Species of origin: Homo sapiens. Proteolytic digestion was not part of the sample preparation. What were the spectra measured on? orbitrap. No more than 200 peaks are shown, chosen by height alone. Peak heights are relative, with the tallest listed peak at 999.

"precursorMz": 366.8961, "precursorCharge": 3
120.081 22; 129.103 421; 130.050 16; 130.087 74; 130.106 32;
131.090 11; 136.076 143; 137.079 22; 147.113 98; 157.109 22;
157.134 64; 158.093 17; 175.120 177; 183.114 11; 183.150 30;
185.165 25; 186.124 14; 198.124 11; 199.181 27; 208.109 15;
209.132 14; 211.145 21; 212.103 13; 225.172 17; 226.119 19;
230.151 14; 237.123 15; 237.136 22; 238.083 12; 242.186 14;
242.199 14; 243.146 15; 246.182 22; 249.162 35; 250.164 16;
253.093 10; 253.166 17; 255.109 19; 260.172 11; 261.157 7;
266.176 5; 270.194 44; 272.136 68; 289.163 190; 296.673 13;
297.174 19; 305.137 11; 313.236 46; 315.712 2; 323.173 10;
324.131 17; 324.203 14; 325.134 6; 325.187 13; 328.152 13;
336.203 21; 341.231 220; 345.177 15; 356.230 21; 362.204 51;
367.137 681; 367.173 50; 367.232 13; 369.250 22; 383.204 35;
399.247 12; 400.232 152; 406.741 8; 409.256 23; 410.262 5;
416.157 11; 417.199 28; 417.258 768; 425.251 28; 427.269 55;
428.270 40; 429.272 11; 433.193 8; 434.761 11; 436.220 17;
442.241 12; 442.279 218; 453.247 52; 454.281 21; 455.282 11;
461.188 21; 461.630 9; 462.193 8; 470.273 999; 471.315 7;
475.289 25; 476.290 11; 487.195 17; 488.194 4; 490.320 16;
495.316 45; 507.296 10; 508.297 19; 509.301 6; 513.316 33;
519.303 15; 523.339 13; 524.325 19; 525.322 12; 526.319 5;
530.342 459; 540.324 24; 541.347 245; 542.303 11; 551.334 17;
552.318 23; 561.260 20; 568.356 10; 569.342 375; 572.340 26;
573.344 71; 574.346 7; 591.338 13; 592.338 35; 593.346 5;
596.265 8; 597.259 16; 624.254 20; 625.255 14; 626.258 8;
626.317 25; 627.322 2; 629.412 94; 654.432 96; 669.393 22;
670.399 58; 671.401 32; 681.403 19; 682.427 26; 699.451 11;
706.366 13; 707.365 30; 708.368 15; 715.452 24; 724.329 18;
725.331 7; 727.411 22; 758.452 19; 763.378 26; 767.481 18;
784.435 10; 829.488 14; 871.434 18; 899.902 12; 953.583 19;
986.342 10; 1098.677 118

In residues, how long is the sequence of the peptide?
The peptide has 9 residues.

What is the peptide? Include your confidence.
1) RLAEVIKNR, 99%

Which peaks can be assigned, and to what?
175.120 [y1], 289.163 [y2], 417.258 [y3], 209.132 [y3 2+], 530.342 [y4], 629.412 [y5], 758.452 [y6], 829.488 [y7], 270.194 [b2], 341.231 [b3], 470.273 [b4], 569.342 [b5], 682.427 [b6], 157.109 [y1-H2O], 158.093 [y1-NH3], 272.136 [y2-NH3], 399.247 [y3-H2O], 400.232 [y3-NH3], 513.316 [y4-NH3], 406.741 [y7-NH3 2+], 253.166 [b2-NH3], 324.203 [b3-NH3], 453.247 [b4-NH3], 551.334 [b5-H2O], 552.318 [b5-NH3], 242.199 [a2], 313.236 [a3], 442.279 [a4], 541.347 [a5], 654.432 [a6], 1098.677 [parent], 242.186 [int IK], 243.146 [int KN], 356.230 [int IKN]
Likely interfering peptide: ALKNPPINTK/3 at m/z 365.89, with 147.113 [y1], 362.204 [y3], 427.269 [b4], 475.289 [y4], 524.325 [b5], 572.340 [y5], 669.393 [y6]